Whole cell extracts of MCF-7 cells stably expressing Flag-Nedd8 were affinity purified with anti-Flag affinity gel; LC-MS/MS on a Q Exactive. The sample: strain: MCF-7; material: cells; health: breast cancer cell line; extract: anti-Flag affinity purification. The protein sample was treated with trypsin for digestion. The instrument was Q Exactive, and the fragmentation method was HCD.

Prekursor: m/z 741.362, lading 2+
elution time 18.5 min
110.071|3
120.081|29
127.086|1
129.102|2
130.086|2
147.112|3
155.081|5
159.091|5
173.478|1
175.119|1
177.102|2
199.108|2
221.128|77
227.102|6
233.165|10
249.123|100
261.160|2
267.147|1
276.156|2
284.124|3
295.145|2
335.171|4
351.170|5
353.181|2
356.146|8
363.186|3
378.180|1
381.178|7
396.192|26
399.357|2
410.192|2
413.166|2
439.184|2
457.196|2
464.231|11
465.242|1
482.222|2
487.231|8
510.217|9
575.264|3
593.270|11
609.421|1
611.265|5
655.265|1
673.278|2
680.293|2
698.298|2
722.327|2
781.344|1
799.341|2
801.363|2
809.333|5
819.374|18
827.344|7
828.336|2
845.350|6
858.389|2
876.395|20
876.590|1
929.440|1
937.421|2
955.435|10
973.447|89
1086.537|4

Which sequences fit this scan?
TFFIPGPEETSEK
Conf.: 0.99

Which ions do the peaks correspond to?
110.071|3 [?]
120.081|29 [Imm-F]
127.086|1 [PG-CO internal]
129.102|2 [y1-H2O]
130.086|2 [y1-NH3]
147.112|3 [y1]
155.081|5 [PG internal]
159.091|5 [?]
173.478|1 [?]
175.119|1 [?]
177.102|2 [?]
199.108|2 [PE-CO internal]
221.128|77 [a2]
227.102|6 [PE internal]
233.165|10 [FI-CO internal]
249.123|100 [b2]
261.160|2 [FI internal]
267.147|1 [FF-CO internal]
276.156|2 [y2]
284.124|3 [GPE internal]
295.145|2 [FF internal]
335.171|4 [?]
351.170|5 [?]
353.181|2 [?]
356.146|8 [PEE internal]
363.186|3 [y3]
378.180|1 [b3-H2O]
381.178|7 [PGPE internal]
396.192|26 [b3]
399.357|2 [?]
410.192|2 [y7^2]
413.166|2 [GPEE internal]
439.184|2 [?]
457.196|2 [PEET internal]
464.231|11 [y4]
465.242|1 [?]
482.222|2 [?]
487.231|8 [y9^2]
510.217|9 [PGPEE internal]
575.264|3 [y5-H2O]
593.270|11 [y5]
609.421|1 [?]
611.265|5 [PGPEET internal]
655.265|1 [?]
673.278|2 [?]
680.293|2 [?]
698.298|2 [?]
722.327|2 [y6]
781.344|1 [?]
799.341|2 [?]
801.363|2 [y7-H2O]
809.333|5 [?]
819.374|18 [y7]
827.344|7 [?]
828.336|2 [?]
845.350|6 [?]
858.389|2 [y8-H2O]
876.395|20 [y8]
876.590|1 [?]
929.440|1 [?]
937.421|2 [?]
955.435|10 [y9-H2O]
973.447|89 [y9]
1086.537|4 [y10]

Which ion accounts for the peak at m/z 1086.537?
Ion y10 is the peak at m/z 1086.537: the last 10 residues (IPGPEETSEK), charge 1+.

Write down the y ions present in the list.
y1, y2, y3, y4, y5, y6, y7, y8, y9 and y10.

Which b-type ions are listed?
b2 and b3.